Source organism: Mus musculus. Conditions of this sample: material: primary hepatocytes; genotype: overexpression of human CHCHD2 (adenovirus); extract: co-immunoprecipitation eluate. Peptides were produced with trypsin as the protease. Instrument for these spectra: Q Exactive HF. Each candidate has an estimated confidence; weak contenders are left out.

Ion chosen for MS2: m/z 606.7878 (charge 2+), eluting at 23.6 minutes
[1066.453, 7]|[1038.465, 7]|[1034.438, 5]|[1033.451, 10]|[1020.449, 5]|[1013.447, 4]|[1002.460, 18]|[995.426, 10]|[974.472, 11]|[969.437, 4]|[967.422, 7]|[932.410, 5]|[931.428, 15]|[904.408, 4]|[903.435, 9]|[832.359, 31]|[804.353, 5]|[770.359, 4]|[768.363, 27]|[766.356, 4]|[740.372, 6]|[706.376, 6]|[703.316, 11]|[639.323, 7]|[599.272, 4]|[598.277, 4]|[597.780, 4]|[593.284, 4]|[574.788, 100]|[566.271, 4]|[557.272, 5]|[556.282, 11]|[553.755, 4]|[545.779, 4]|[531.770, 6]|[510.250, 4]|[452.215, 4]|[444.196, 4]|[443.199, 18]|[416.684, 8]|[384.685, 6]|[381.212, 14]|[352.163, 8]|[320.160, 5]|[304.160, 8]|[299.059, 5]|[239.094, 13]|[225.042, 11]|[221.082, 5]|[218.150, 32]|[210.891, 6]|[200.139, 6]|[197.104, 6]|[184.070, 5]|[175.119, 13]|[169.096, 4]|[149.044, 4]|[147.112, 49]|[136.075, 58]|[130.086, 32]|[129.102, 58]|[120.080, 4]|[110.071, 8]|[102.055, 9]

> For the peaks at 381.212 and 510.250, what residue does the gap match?
Observed difference: 129.038. Matching residue: glutamate (E). Residue mass: 129.043.

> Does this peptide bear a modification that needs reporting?
Yes, namely oxidation on M6.

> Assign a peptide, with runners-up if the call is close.
1. GRNDLM(ox)EYAK, 99%

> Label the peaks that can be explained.
574.788: p-CH4SO++; 136.075: immonium Y; 129.102: y1-H2O; 147.112: y1; 218.150: y2; 130.086: y1-NH3; 832.359: b7; 768.363: b7-CH4SO; 443.199: b4; 1002.460: b9-CH4SO; 931.428: b8-CH4SO; 381.212: y3; 703.316: b6; 556.282: b5; 995.426: b8; 102.055: immonium E; 416.684: b7++; 352.163: b6++; 1066.453: b9; 967.422: a8; 639.323: b6-CH4SO; 1038.465: a9; 200.139: y2-H2O; 197.104: b2-NH3; 706.376: y6-CH4SO; 510.250: y4; 598.277: p-NH3++; 597.780: p-H2O++

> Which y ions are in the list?
y1, y2, y3 and y4.